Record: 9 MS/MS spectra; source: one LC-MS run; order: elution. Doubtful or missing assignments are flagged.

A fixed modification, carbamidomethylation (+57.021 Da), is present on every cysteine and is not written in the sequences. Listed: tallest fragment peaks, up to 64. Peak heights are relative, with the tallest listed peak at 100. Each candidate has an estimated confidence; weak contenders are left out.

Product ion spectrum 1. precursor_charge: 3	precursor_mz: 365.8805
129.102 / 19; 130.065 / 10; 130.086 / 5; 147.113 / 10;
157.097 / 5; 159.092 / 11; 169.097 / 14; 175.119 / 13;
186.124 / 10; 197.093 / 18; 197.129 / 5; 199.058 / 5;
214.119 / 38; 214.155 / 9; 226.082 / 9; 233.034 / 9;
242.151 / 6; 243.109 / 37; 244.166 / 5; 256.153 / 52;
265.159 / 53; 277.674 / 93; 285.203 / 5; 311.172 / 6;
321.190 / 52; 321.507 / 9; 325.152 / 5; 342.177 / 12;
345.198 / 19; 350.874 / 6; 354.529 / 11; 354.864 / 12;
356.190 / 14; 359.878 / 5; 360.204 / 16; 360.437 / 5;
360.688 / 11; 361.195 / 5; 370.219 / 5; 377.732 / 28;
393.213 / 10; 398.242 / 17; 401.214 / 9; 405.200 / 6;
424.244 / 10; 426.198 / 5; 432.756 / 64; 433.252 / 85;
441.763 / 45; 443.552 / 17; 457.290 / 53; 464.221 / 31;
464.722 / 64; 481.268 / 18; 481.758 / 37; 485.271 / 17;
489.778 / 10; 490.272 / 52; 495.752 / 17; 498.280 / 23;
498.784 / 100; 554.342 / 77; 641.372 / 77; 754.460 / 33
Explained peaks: 498.784: y9^2+, 433.252: y8-17^2+, 432.756: y8-18^2+, 490.272: y9-17^2+, 441.763: y8^2+, 214.119: b2, 197.093: b2-17, 175.119: y1, 186.124: a2, 489.778: y9-18^2+, 359.878: parent-18^3+
Top candidate: VNKLSPPGQR
Posterior probability: 0.90
Also possible: none found

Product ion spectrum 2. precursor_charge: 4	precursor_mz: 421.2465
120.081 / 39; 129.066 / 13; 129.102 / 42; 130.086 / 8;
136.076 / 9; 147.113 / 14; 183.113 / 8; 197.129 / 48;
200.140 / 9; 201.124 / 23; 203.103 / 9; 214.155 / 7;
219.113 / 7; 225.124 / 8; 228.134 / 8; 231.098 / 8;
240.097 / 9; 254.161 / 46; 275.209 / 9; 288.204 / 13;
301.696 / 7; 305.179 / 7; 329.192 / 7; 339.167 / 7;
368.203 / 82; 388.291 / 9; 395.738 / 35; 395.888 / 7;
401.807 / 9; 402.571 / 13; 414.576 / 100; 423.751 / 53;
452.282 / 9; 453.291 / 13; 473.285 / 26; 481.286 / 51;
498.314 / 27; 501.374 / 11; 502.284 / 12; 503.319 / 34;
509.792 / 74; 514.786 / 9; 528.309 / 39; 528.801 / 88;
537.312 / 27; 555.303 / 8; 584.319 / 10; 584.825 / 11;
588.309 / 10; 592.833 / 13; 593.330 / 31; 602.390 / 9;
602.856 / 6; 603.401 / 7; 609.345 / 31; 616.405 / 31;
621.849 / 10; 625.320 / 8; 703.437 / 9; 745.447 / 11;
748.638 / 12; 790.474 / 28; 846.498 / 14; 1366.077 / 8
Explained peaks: 528.801: y9-17^2+, 368.203: b3, 423.751: y7^2+, 481.286: b4, 254.161: b2, 129.102: y1-18, 528.309: y9-18^2+, 609.345: b5, 616.405: y5, 537.312: y9^2+, 473.285: y8^2+, 201.124: int. VT, 147.113: y1, 846.498: y7, 592.833: y10-17^2+, 453.291: a4, 501.374: y4, 745.447: y6, 200.140: int. NL-28, 203.103: int. TE-28, 275.209: y2, 388.291: y3, 183.113: int. VT-18, 130.086: y1-17, 228.134: int. NL, 231.098: int. TE, 305.179: b5^2+
Top candidate: RPNLQQVTEN(+0.98)LIKK
Posterior probability: 0.99
Also possible: none found

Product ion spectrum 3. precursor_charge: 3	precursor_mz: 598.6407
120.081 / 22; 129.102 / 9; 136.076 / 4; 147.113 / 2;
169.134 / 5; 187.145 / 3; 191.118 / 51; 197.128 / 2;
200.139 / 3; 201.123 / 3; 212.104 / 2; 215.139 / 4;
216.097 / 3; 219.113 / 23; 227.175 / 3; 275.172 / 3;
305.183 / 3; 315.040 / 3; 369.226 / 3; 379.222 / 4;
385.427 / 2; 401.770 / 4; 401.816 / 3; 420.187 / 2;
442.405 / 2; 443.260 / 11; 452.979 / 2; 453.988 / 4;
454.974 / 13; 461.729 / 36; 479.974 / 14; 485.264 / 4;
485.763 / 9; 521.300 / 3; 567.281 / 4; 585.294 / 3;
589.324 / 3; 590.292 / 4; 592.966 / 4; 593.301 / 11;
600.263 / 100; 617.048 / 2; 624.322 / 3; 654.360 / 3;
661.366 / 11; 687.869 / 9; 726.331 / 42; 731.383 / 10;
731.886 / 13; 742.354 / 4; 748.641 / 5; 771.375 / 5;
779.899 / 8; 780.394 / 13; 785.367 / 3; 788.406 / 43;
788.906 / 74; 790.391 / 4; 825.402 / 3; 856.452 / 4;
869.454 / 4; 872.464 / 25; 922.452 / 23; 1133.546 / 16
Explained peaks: 788.906: y14^2+ 13C, 191.118: a2, 788.406: y14^2+, 726.331: y6, 461.729: y8^2+, 872.464: b8, 219.113: b2, 922.452: y8, 120.081: F immonium, 1133.546: y10, 780.394: y14-17^2+ 13C, 731.886: y13^2+ 13C, 661.366: b6, 443.260: int. NSKL, 731.383: y13^2+, 129.102: y1-18, 687.869: y12^2+, 779.899: y14-17^2+, 169.134: int. PV-28, 592.966: parent-17^3+, 567.281: y10^2+, 136.076: Y immonium, 485.264: b9^2+, 825.402: y7, 305.183: y3, 197.128: int. PV, 420.187: b4, 147.113: y1, 212.104: int. PN
Top candidate: AFNSKLPNPVEYETGK
Posterior probability: 0.99
Also possible: none found

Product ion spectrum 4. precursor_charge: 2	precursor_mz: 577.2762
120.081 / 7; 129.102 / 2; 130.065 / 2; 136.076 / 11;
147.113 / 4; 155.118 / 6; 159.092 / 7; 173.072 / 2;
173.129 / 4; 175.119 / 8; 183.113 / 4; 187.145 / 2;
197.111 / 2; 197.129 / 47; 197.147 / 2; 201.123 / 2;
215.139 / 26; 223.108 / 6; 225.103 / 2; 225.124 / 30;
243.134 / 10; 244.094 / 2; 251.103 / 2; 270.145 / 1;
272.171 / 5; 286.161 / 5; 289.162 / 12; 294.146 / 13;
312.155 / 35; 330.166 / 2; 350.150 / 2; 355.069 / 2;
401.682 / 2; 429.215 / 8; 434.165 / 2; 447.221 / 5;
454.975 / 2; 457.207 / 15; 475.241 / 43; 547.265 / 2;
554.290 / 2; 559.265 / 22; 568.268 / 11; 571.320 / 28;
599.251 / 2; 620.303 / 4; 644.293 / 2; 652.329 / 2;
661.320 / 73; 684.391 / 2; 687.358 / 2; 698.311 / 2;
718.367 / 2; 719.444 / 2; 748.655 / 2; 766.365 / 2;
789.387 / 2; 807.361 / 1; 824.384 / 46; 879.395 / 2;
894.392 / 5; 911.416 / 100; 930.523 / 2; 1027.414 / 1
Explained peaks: 911.416: y6, 661.320: y4, 824.384: y5, 475.241: y3, 312.155: b3-18, 225.124: b2-18, 215.139: a2, 289.162: y2, 136.076: Y immonium, 568.268: parent-18^2+, 243.134: b2, 175.119: y1, 159.092: W immonium, 223.108: int. SY-28, 894.392: y6-17, 183.113: int. LS-18, 173.129: int. LS-28, 251.103: int. SY, 644.293: y4-17, 350.150: int. YW, 330.166: b3, 201.123: int. LS, 807.361: y5-17
Top candidate: (+42.01)-SLSYWWNR
Posterior probability: 0.99
Also possible: none found

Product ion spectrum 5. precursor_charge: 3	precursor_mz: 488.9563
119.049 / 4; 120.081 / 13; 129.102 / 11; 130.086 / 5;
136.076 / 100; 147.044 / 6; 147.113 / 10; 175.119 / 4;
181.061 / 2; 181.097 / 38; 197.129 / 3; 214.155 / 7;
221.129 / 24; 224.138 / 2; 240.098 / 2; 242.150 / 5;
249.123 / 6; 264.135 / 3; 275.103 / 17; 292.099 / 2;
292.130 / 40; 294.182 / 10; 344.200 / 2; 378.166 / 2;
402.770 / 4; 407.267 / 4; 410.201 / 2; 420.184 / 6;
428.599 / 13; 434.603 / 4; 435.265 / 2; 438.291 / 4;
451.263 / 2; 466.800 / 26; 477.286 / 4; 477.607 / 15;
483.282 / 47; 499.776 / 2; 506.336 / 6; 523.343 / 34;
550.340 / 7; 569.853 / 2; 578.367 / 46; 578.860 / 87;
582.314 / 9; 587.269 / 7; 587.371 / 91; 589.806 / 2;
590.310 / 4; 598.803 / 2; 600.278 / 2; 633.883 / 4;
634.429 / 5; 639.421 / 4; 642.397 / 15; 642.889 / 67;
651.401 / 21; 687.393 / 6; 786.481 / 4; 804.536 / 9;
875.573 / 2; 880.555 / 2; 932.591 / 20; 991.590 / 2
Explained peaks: 136.076: Y immonium, 587.371: y11^2+, 578.860: y11-17^2+, 642.889: y12-17^2+, 483.282: parent-17^3+, 292.130: b2, 523.343: y10^2+, 466.800: y9^2+, 651.401: y12^2+, 932.591: y9, 275.103: b2-17, 120.081: F immonium, 129.102: y1-18, 147.113: y1, 294.182: y2, 804.536: y7, 214.155: int. QL-28, 420.184: b3, 506.336: y4, 130.086: y1-17, 242.150: int. QL, 634.429: y5, 438.291: y8^2+, 407.267: y3, 402.770: y7^2+, 434.603: y12^3+, 264.135: a2, 875.573: y8
Top candidate: YQQLGAGLKVLFK
Posterior probability: 0.99
Also possible: none found

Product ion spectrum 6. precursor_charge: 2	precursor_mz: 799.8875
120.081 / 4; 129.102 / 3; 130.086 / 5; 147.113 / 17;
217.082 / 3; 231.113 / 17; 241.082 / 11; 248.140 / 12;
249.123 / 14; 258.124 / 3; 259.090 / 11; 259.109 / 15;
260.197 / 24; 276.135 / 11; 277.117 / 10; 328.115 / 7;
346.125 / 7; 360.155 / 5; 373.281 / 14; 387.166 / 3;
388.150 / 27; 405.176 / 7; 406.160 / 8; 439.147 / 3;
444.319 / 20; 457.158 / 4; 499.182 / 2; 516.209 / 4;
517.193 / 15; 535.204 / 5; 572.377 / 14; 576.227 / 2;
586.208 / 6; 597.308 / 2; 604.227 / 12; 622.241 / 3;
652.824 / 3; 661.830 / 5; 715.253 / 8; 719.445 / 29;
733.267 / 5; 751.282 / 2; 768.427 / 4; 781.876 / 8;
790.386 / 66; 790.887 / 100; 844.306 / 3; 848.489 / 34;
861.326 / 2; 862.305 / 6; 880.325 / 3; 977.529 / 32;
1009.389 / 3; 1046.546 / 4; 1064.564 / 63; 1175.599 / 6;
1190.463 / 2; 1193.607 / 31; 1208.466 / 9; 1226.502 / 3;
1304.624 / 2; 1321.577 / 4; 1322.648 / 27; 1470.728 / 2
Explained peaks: 790.887: parent-18^2+ 13C, 790.386: parent-18^2+, 1064.564: y9, 848.489: y7, 977.529: y8, 1193.607: y10, 719.445: y6, 1322.648: y11, 388.150: b3-17, 260.197: y2, 444.319: y4, 147.113: y1, 517.193: b4-17, 259.109: b2-17, 249.123: int. FE-28, 572.377: y5, 373.281: y3, 248.140: a2, 604.227: b5-17, 276.135: b2, 277.117: int. FE, 1208.466: b10-17, 406.160: int. FEE, 346.125: int. EES, 328.115: int. EES-18, 405.176: b3, 862.305: b7-17, 1175.599: y10-18, 733.267: b6-17, 130.086: y1-17, 661.830: y11^2+, 1046.546: y9-18, 120.081: F immonium, 516.209: b4-18, 129.102: y1-18, 387.166: b3-18, 217.082: int. ES, 1009.389: b8-17, 258.124: b2-18, 652.824: y11-18^2+, 597.308: y10^2+, 861.326: b7-18
Top candidate: QFEESEEFQALLK via the M+1 peak
Posterior probability: 0.70
Also possible: Q(+0.98)FEESEEFQALLK, probability 0.20
The 1 Da shift has two readings: isotope or deamidation.

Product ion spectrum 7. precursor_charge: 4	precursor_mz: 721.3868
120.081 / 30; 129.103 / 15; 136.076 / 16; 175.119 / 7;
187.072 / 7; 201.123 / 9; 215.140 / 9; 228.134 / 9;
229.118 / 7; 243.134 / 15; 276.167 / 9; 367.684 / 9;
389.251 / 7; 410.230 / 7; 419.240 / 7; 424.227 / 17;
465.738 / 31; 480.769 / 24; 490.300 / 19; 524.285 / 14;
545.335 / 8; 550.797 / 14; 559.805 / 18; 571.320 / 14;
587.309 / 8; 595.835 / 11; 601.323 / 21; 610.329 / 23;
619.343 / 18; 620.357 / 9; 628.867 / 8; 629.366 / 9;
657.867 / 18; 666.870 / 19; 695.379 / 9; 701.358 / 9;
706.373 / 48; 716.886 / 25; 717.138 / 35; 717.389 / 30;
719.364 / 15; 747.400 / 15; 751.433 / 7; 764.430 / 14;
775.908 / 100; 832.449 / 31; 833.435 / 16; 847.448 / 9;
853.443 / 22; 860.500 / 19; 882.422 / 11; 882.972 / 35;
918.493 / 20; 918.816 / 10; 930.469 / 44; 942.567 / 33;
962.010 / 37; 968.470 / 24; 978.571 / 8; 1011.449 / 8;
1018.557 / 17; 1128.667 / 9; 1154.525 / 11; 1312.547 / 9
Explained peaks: 775.908: y14^2+, 962.010: y18^2+, 882.972: y16^2+, 717.138: parent-17^4+, 832.449: y15^2+, 120.081: F immonium, 717.389: parent-17^4+ 13C, 716.886: parent-18^4+, 480.769: b8^2+, 610.329: b11^2+, 601.323: b11-18^2+, 918.493: y17^2+, 666.870: b12^2+, 657.867: b12-18^2+, 559.805: b10^2+, 424.227: b7^2+, 1018.557: y19^2+, 136.076: Y immonium, 747.400: y13^2+, 129.103: y1-18, 550.797: b10-18^2+, 764.430: y6, 524.285: b9^2+, 918.816: y25^3+, 201.123: int. LS, 228.134: int. LGG, 215.140: int. TL, 367.684: b6^2+, 847.448: b7, 695.379: b13^2+, 978.571: y8, 187.072: int. GE
Top candidate: KYGTHFLLSATLGGEESLTIFVDKQK
Posterior probability: 0.90
Also possible: none found

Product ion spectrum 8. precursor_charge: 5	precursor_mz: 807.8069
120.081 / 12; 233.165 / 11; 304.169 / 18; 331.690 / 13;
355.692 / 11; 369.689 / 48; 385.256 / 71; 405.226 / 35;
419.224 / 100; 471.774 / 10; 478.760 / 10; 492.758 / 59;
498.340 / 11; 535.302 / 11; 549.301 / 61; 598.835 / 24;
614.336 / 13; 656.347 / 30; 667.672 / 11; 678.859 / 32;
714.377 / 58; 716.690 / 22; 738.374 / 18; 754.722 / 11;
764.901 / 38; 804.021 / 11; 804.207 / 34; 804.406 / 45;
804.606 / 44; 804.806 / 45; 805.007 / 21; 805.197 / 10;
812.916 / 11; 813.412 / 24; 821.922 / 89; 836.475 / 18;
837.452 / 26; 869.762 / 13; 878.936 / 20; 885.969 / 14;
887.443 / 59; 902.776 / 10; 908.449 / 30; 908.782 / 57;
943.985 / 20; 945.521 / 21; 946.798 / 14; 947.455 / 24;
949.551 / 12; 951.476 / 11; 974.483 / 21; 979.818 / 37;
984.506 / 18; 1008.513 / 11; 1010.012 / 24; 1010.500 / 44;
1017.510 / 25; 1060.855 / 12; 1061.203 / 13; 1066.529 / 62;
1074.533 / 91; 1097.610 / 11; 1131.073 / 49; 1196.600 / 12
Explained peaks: 419.224: b7^2+, 1074.533: b19^2+, 821.922: y14^2+, 385.256: y3, 1066.529: y28^3+, 549.301: b9^2+, 492.758: b8^2+, 887.443: y15^2+, 714.377: y12^2+, 908.782: y24^3+ 13C, 1131.073: b20^2+, 369.689: b6^2+, 804.406: parent-17^5+ 13C, 804.806: parent-17^5+ 13C3, 804.606: parent-17^5+ 13C2, 764.901: y13^2+, 979.818: y26^3+, 804.207: parent-17^5+, 678.859: y11^2+, 908.449: y24^3+, 656.347: b11^2+, 1017.510: y27^3+, 598.835: b10^2+, 1010.012: b18^2+, 813.412: y14-17^2+, 716.690: b19^3+, 974.483: b17^2+, 878.936: y15-17^2+, 943.985: y16^2+, 984.506: b8, 738.374: b6, 836.475: y7, 304.169: b5^2+, 946.798: y25^3+, 869.762: b23^3+, 614.336: y10^2+, 1196.600: b21^2+, 949.551: y8, 120.081: F immonium, 1008.513: y17^2+, 498.340: y4, 812.916: y14-18^2+
Top candidate: KNLHNMVFIVDPAHETTAELMNTAEMFLSNHIPLR via the M+1 peak
Posterior probability: 0.90
Also possible: none found

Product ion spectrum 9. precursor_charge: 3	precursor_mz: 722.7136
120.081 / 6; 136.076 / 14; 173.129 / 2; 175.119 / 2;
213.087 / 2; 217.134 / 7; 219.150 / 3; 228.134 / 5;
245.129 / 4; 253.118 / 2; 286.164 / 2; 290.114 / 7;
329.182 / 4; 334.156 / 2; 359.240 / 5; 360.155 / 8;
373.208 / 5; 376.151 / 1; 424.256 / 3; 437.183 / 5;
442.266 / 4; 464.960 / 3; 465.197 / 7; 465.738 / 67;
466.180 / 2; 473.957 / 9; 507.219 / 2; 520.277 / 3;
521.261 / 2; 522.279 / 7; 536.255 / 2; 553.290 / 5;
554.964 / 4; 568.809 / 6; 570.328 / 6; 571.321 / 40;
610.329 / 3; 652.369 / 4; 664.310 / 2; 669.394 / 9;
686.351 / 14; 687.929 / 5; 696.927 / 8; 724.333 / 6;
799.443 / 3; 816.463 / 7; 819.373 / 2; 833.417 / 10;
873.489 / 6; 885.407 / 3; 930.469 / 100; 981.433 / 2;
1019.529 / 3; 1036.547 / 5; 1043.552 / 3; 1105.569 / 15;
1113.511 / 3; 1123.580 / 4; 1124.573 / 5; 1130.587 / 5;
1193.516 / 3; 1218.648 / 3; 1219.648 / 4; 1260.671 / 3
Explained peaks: 930.469: y8, 465.738: y8^2+, 571.321: y5, 1105.569: b10-18, 136.076: Y immonium, 686.351: y6, 833.417: y7, 669.394: b6, 360.155: int. PFD, 522.279: y9^2+, 816.463: b7, 217.134: int. PF-28, 570.328: b5, 120.081: F immonium, 873.489: b8, 359.240: y3, 228.134: b2, 1036.547: b9, 1130.587: y10, 652.369: b6-17, 329.182: b3, 1219.648: b11-17, 1123.580: b10, 442.266: b4, 245.129: int. PF, 799.443: b7-17, 1218.648: b11-18, 1043.552: y9, 1019.529: b9-17, 424.256: b4-18, 175.119: y1, 213.087: int. DP, 286.164: y5^2+
Top candidate: INTLQVFGYSLPFDPDAIR
Posterior probability: 0.99
Also possible: none found

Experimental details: Origin (species): Homo sapiens. Proteolysis was carried out with trypsin. Frag. method: HCD.